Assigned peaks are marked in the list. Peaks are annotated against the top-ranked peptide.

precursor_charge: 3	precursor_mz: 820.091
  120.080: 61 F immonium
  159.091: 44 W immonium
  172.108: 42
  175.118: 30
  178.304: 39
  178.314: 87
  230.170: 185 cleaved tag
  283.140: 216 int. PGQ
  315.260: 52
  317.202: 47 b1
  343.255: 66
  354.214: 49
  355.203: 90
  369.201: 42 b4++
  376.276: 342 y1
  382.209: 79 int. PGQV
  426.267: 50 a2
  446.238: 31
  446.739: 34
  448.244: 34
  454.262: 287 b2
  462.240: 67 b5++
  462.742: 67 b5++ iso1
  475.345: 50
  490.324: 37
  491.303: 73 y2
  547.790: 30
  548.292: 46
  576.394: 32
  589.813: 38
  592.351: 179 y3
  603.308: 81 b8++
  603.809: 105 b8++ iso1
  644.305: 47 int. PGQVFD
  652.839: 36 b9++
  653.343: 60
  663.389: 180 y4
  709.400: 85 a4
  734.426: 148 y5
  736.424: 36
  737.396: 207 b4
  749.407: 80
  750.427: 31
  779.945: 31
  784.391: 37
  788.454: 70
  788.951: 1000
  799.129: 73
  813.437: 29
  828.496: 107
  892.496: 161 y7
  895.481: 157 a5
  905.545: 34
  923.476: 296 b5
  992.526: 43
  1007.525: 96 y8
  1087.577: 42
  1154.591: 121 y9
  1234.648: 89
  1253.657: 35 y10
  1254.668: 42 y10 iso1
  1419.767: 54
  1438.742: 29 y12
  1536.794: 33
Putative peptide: (+229.16)-SHPWWPGQVFDASAATDK(+229.16)
Est. probability: 0.99
Modifications: a TMT 6/10/11-plex tag on the N-terminus and a TMT 6/10/11-plex tag on K18; Chemical formula: C108[13C]8H166N26[15N]2O31; Theoretical neutral mass: 2457.2483 Da; Intensity explained: 58%; Observed mass: 2457.251 Da; Order not fixed by the main ion series: P3-W4, G7-Q8, A12-S13

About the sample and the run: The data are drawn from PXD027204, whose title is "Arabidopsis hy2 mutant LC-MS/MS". The material is from Arabidopsis thaliana. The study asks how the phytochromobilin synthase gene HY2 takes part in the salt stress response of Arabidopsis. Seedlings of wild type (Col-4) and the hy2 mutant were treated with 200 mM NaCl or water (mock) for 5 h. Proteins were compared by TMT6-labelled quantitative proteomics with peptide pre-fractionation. Conditions of this sample: strain: Col-4; material: seedlings; genotype: wild type; medium: half-strength Murashige and Skoog, 1% sucrose, agar; fraction: 5. The peptides result from digestion with trypsin. Spectra were acquired by HCD fragmentation; the instrument was Orbitrap Fusion Lumos.